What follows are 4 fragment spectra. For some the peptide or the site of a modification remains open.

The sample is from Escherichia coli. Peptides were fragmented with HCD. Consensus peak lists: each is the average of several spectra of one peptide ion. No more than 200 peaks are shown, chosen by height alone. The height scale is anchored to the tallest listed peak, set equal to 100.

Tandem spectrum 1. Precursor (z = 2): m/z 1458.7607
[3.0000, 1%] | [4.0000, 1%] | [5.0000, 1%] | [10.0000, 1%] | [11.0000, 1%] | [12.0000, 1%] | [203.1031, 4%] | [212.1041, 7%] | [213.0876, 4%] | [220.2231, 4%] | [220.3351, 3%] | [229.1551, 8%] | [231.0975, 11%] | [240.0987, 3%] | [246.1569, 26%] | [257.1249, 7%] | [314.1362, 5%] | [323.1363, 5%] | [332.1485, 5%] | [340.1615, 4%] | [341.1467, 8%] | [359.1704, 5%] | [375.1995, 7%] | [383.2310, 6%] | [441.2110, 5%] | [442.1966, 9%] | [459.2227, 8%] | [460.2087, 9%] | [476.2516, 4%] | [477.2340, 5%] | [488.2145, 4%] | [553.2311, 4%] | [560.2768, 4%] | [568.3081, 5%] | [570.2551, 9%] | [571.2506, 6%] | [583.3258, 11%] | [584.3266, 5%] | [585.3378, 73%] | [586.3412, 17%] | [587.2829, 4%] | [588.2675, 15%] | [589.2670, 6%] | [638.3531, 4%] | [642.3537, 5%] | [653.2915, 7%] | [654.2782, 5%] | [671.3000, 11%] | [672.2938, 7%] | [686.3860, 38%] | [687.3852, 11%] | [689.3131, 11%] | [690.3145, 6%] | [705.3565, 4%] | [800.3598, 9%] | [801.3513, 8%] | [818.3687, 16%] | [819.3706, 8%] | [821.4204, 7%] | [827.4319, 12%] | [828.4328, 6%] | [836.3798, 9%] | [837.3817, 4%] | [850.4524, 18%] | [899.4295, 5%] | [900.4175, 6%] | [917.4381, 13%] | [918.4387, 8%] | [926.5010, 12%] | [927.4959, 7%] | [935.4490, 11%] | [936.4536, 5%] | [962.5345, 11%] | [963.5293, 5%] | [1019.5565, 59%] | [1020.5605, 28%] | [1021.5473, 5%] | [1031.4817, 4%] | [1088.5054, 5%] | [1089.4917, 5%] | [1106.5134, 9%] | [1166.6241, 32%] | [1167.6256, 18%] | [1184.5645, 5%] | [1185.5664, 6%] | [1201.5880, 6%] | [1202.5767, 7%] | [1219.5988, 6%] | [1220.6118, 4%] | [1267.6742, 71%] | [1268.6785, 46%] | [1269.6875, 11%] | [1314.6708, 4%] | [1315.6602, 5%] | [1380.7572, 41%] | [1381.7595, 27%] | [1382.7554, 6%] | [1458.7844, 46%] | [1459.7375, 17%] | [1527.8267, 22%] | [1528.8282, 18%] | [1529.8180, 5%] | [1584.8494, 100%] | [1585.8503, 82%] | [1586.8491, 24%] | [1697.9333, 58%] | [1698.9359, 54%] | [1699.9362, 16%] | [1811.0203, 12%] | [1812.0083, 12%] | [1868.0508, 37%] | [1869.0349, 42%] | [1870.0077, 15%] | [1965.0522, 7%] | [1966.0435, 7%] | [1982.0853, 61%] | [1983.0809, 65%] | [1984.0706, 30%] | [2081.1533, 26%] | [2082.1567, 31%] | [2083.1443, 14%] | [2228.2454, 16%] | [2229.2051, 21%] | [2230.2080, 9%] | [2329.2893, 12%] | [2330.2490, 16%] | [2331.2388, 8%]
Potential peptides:
1) TETQQTFVNGLLGFITFGIYTPLEAR [99%]
Cleavages seen: 21 of 25
Labelled peaks:
a2+ 203.1031
b2-H2O+ 213.0876
b2+ 231.0975
y2+ 246.1569
internal QQ 257.1249
b3-H2O+ 314.1362
b3+ 332.1485
y3+ 375.1995
b4-H2O+ 442.1966
internal TQQT 459.2227
b4+ 460.2087
internal QTFV 476.2516
a5+ 560.2768
y5-NH3+ 568.3081
b5-H2O+ 570.2551
b5-H2O+ iso1 571.2506
y5+ 585.3378
y5+ iso1 586.3412
b5+ 588.2675
b5+ iso1 589.2670
b6-H2O+ 671.3000
b6-H2O+ iso1 672.2938
y6+ 686.3860
y6+ iso1 687.3852
b6+ 689.3131
b6+ iso1 690.3145
b7-H2O+ 818.3687
b7-H2O+ iso1 819.3706
b7+ 836.3798
b7+ iso1 837.3817
b8-H2O+ 917.4381
b8-H2O+ iso1 918.4387
b8+ 935.4490
b8+ iso1 936.4536
y8+ 962.5345
y8+ iso1 963.5293
y9+ 1019.5565
y9+ iso1 1020.5605
y9+ iso2 1021.5473
b9-H2O+ 1031.4817
b10-H2O+ 1088.5054
b10-NH3+ 1089.4917
b10+ 1106.5134
y10+ 1166.6241
y10+ iso1 1167.6256
b11-H2O+ 1201.5880
b11-NH3+ 1202.5767
b11+ 1219.5988
b11+ iso1 1220.6118
y11+ 1267.6742
y11+ iso1 1268.6785
y11+ iso2 1269.6875
b12-H2O+ 1314.6708
b12-NH3+ 1315.6602
y12+ 1380.7572
y12+ iso1 1381.7595
y12+ iso2 1382.7554
p++ 1458.7844
y13+ 1527.8267
y13+ iso1 1528.8282
y13+ iso2 1529.8180
y14+ 1584.8494
y14+ iso1 1585.8503
y14+ iso2 1586.8491
y15+ 1697.9333
y15+ iso1 1698.9359
y15+ iso2 1699.9362
y16+ 1811.0203
y16+ iso1 1812.0083
y17+ 1868.0508
y17+ iso1 1869.0349
y17+ iso2 1870.0077
y18-NH3+ 1965.0522
y18-NH3+ iso1 1966.0435
y18+ 1982.0853
y18+ iso1 1983.0809
y18+ iso2 1984.0706
y19+ 2081.1533
y19+ iso1 2082.1567
y19+ iso2 2083.1443

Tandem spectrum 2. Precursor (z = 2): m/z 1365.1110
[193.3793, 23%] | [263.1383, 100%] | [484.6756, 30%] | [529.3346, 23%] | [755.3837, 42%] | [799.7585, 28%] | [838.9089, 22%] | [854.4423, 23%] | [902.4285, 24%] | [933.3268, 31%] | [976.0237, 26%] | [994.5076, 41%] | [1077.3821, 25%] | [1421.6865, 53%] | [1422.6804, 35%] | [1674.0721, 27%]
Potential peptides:
1) SRPQQSAPAAPSNEPPMDFDDDIPF [60%]
2) another sequence or form [40%]
Labelled peaks:
y2+ 263.1383
b7+ 755.3837
b10+ 994.5076
b14+ 1421.6865
b14+ iso1 1422.6804

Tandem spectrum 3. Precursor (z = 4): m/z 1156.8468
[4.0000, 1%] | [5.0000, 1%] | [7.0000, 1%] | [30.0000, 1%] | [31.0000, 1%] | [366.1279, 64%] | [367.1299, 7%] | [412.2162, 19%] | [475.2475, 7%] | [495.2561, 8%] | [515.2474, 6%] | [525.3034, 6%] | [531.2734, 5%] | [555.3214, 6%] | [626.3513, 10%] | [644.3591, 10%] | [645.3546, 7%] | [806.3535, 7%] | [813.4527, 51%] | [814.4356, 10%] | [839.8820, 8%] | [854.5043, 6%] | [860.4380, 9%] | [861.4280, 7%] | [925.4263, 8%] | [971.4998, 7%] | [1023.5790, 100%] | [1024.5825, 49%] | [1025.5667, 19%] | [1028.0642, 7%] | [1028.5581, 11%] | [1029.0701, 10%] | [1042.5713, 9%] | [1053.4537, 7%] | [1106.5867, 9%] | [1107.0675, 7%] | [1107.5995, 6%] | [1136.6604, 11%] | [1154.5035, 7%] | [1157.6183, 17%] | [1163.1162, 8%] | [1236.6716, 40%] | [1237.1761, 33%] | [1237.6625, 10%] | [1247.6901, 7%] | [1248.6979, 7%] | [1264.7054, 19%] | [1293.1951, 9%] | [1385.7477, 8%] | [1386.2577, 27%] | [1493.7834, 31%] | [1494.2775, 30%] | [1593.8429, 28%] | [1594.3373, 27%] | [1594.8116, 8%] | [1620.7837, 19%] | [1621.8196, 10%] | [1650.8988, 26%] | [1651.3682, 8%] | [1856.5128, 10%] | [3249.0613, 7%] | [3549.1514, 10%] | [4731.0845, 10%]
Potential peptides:
1) SYDLPETTSEAELLELIDTLNADN[Deamidated]TIDGILVQLPLPAGIDNVK [30%]
2) SYDLPETTSEAELLELIDTLN[Deamidated]ADNTIDGILVQLPLPAGIDNVK [30%]
3) another sequence or form [40%]
Labelled peaks under the best match:
b3+ 366.1279
b3+ iso1 367.1299
y4+ 475.2475
y6+ 645.3546
b7+ 806.3535
y8+ 813.4527
y10+ 1023.5790
y10+ iso1 1024.5825
y11+ 1136.6604
y12-NH3+ 1247.6901
y12-NH3+ iso1 1248.6979
y12+ 1264.7054

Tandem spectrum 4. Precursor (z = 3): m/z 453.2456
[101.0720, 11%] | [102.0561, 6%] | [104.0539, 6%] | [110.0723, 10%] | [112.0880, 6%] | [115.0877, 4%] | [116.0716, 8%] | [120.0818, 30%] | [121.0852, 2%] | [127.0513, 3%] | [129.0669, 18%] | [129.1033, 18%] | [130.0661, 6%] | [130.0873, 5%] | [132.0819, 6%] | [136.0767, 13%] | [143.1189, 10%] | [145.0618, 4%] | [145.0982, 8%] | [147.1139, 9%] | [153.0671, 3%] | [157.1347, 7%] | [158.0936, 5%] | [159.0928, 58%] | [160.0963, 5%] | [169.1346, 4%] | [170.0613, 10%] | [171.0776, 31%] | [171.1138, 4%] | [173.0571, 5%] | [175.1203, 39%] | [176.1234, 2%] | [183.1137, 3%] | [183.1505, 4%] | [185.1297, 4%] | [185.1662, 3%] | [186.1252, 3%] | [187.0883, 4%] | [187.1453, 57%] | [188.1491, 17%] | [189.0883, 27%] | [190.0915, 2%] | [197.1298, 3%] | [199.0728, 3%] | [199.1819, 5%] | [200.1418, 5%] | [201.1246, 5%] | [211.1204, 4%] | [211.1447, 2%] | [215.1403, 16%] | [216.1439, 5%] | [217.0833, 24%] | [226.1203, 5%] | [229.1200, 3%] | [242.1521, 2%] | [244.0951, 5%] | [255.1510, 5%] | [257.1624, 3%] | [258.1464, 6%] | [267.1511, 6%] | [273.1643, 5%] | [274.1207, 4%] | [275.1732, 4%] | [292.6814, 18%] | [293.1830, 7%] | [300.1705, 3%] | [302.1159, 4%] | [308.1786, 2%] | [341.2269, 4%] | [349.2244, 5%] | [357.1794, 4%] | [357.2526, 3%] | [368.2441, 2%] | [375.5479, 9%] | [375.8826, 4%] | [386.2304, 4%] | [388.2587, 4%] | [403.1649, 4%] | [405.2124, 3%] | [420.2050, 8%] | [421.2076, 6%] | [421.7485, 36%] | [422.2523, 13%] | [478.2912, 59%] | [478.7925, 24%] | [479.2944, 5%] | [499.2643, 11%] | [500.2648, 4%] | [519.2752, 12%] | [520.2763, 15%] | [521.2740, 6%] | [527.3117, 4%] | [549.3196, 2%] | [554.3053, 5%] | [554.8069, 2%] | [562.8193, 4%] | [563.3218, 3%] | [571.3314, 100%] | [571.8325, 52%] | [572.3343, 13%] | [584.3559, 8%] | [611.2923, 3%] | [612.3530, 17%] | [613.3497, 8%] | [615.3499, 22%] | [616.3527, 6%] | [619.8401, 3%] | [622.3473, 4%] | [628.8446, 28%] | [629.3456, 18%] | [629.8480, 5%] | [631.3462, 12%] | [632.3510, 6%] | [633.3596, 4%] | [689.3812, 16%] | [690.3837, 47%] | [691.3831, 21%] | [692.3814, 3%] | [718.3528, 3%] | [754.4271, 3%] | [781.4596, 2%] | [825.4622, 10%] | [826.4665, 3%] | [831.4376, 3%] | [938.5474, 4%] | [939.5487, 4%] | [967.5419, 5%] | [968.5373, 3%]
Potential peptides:
1) TDWLARPLTER [99%]
Cleavages seen: 8 of 10
Labelled peaks:
immonium E 102.0561
immonium R-NH3 112.0880
internal LA-CO 157.1347
y1-NH3+ 158.0936
immonium W 159.0928
immonium W iso1 160.0963
y1+ 175.1203
y1+ iso1 176.1234
internal PL-CO 183.1505
internal LA 185.1297
internal LT-CO 187.1453
internal LT-CO iso1 188.1491
a2+ 189.0883
a2+ iso1 190.0915
internal LT-H2O 197.1298
b2-H2O+ 199.0728
internal PL 211.1447
internal LT 215.1403
internal LT iso1 216.1439
b2+ 217.0833
internal DW-CO 274.1207
internal WL 300.1705
internal DW 302.1159
y5++ 308.1786
internal LAR 341.2269
y6++ 386.2304
b3+ 403.1649
y3+ 405.2124
y7++ 421.7485
y7++ iso1 422.2523
y8++ 478.2912
y8++ iso1 478.7925
y8++ iso2 479.2944
b9-NH3++ 519.2752
internal WLAR 527.3117
y9-NH3++ 562.8193
y9-NH3++ iso1 563.3218
y9++ 571.3314
y9++ iso1 571.8325
y9++ iso2 572.3343
y5+ 615.3499
y5+ iso1 616.3527
y10-H2O++ 619.8401
y10++ 628.8446
y10++ iso1 629.3456
y10++ iso2 629.8480
y6-NH3+ 754.4271
y7-NH3+ 825.4622
y7-NH3+ iso1 826.4665
y8-NH3+ 938.5474
y8-NH3+ iso1 939.5487